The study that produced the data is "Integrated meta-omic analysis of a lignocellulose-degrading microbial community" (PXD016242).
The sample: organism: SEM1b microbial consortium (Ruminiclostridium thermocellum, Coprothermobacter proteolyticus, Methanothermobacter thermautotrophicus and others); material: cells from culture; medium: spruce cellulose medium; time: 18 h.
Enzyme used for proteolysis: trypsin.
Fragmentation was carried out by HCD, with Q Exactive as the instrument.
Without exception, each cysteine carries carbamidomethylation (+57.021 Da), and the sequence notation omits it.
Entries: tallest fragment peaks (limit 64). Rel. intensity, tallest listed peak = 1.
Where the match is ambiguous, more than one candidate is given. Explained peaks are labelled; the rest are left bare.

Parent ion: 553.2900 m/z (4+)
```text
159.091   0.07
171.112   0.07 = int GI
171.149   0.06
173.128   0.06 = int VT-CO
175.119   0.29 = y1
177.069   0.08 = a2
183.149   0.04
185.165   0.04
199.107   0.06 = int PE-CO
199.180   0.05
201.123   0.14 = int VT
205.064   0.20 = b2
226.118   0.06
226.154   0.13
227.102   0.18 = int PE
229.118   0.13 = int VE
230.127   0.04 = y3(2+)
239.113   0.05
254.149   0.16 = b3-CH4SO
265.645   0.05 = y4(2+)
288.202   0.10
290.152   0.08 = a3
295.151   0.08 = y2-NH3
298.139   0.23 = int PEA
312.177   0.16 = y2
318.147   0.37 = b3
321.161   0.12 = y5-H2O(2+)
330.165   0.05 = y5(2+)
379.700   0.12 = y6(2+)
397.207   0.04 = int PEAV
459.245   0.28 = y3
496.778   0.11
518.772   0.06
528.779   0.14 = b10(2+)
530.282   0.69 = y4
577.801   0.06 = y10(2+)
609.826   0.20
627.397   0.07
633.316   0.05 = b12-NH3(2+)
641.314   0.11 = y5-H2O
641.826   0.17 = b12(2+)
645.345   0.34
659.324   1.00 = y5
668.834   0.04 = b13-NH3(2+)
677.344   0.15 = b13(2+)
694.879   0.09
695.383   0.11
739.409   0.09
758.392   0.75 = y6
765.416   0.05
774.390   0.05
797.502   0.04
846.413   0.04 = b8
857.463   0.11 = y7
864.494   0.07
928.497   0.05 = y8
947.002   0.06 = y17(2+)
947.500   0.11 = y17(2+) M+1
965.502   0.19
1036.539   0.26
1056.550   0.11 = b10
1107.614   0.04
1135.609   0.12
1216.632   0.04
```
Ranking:
#1 M(+15.99)GIGDVTRPLPEAVVEAFHR (99%)
Modified residues: oxidation on M1
Molecular formula: C97H156N28O29S
Theoretical neutral mass: 2209.1314 Da
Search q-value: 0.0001